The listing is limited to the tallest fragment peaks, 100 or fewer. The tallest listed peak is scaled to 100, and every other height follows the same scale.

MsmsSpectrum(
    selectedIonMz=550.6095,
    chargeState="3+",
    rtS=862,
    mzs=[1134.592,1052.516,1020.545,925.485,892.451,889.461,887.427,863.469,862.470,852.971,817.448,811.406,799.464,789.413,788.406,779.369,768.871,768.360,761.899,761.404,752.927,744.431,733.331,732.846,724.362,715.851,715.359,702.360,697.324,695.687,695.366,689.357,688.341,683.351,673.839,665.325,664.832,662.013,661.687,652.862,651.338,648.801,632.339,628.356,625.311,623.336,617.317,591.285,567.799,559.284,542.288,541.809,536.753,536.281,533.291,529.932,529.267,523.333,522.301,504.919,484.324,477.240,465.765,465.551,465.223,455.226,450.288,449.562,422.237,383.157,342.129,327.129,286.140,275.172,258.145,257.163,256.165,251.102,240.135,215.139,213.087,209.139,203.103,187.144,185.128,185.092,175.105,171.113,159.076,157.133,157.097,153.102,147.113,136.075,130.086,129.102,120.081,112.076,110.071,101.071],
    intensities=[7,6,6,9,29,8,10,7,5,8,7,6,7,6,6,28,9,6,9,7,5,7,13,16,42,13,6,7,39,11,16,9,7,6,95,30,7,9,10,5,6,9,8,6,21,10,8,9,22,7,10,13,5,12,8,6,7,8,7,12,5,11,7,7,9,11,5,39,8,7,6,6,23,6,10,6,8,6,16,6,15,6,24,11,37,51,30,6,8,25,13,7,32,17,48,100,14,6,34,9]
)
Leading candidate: TTTPDNKLNENFQK
Est. probability: 99%
Also possible: none found
Modified residues: none | Matched intensity: 53% | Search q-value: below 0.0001 | Protein: Type III restriction protein res subunit (Amuc_1522, B2ULF6) | Organism: Akkermansia muciniphila | Measured neutral mass: 1648.807 Da
Annotated peaks:
129.102  y(1)-18
673.839  y(11)^2+
185.092  b(2)-18
130.086  y(1)-17
724.362  y(12)^2+
449.562  y(11)^3+
147.113  y(1)
665.325  y(5)
175.105  a(2)
892.451  y(7)
779.369  y(6)
203.103  b(2)
286.140  b(3)-18
567.799  y(9)^2+
625.311  y(10)^2+
213.087  int. PD
120.081  immonium F
715.851  y(12)-17^2+
536.281  y(4)
455.226  int. PDNK
258.145  y(2)-17
101.071  immonium Q
422.237  y(3)
559.284  y(9)-17^2+
1134.592  y(9)
664.832  y(11)-18^2+
257.163  y(2)-18
715.359  y(12)-18^2+
1020.545  y(8)
275.172  y(2)
327.129  int. PDN

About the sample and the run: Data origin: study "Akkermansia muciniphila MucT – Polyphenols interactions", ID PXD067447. The sample originates from Akkermansia muciniphila ATCC BAA-835. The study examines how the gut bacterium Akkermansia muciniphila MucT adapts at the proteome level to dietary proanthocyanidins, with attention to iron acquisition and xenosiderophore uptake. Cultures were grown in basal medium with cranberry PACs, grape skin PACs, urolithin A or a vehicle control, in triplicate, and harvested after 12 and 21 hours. Peptides were produced with trypsin as the protease. The measurements used Orbitrap Exploris 480 as the mass spectrometer and HCD for fragmentation.